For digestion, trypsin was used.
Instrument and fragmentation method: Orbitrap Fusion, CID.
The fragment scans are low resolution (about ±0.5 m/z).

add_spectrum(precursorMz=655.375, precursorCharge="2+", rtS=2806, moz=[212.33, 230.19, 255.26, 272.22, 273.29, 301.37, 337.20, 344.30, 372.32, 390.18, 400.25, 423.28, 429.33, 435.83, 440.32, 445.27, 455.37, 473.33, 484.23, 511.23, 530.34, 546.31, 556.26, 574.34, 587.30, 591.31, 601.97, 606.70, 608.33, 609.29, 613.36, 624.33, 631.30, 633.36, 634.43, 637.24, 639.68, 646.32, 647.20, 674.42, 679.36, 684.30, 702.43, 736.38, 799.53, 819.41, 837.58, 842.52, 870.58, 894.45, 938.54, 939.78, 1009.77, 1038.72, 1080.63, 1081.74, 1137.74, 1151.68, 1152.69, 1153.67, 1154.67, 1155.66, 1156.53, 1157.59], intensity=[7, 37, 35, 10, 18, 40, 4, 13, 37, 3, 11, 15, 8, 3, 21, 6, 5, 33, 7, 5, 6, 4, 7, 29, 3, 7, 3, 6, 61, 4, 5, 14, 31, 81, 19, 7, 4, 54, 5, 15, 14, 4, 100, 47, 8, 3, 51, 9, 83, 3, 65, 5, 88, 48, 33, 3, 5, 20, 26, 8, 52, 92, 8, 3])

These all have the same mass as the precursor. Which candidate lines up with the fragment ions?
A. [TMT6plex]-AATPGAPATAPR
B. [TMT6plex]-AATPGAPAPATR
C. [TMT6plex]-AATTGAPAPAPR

[TMT6plex]-AATTGAPAPAPR, option C. Matched b and y ion counts: 8 for A, 6 for B and 18 for C.

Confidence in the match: 0.99
Peaks accounted for:
702.43  b6
1009.77  y11
870.58  b8
938.54  y10
608.33  y6
646.32  parent-H2O 2+
837.58  y9
1038.72  b10
736.38  y8
301.37  b1
372.32  b2
473.33  b3
631.30  b5
574.34  b4
440.32  y4
273.29  a1
423.28  y4-NH3
674.42  a6
679.36  y7
344.30  a2
272.22  y2
842.52  a8
799.53  b7
591.31  y6-NH3
556.26  b4-H2O
445.27  a3
455.37  b3-H2O
511.23  y5
613.36  b5-H2O
609.29  y6 iso1
546.31  a4
684.30  b6-H2O
819.41  y9-H2O